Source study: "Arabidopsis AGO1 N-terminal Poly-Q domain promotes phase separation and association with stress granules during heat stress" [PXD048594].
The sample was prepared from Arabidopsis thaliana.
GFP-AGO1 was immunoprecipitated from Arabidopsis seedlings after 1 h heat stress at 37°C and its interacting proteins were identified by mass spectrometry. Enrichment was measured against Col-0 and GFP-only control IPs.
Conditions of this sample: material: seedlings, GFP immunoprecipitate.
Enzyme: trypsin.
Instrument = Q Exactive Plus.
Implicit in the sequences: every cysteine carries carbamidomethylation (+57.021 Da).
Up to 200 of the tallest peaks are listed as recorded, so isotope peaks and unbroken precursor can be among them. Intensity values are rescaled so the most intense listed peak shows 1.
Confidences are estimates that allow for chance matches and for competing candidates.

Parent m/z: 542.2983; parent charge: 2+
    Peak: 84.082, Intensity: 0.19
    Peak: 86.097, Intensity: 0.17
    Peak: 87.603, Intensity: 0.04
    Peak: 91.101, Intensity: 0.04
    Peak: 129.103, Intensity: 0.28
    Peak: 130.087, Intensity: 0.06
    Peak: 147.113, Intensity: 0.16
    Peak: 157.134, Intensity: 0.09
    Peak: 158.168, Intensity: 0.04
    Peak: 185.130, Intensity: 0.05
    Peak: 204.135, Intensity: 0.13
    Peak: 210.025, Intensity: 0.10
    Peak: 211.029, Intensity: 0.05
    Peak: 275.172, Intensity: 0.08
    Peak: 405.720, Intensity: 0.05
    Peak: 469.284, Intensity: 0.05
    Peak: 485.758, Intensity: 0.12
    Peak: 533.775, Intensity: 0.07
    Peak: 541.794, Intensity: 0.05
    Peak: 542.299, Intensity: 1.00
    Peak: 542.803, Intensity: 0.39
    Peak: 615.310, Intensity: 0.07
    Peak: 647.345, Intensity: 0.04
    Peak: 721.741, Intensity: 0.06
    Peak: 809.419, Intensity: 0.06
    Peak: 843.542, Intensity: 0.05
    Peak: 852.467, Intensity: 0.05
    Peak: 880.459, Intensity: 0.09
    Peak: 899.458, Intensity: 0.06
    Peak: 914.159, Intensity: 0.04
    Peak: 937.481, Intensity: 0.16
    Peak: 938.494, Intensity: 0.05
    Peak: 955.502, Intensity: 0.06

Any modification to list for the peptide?
None.

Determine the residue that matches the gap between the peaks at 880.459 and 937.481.
A difference of 57.022 is observed; it matches glycine (G), residue mass 57.021.

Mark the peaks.
542.30	precursor++
542.80	precursor++ isotope
129.10	y(1)-H2O+
84.08	Imm-K-NH3
86.10	Imm-L/I
147.11	y(1)+
937.48	b(9)+
204.14	y(2)+
485.76	y(9)++
880.46	b(8)+
157.13	a(2)+
275.17	y(3)+
533.78	precursor-NH3++
615.31	y(6)+
130.09	y(1)-NH3+
809.42	b(7)+
899.46	y(8)+
852.47	a(8)+
469.28	b(4)+
185.13	b(2)+

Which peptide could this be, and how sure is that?
LAQRPENAGK
Certainty: 99%
Alternatives: none close

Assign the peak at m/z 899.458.
Ion: y(8)+. m/z: 899.458. Corresponds to the last 8 residues (QRPENAGK), charge 1+.

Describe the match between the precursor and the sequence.
theoretical_mz=542.2989; error=-1.1 ppm.

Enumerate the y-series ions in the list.
y1, y2, y3, y6, y8 and y9.

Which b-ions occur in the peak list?
b2, b4, b7, b8 and b9.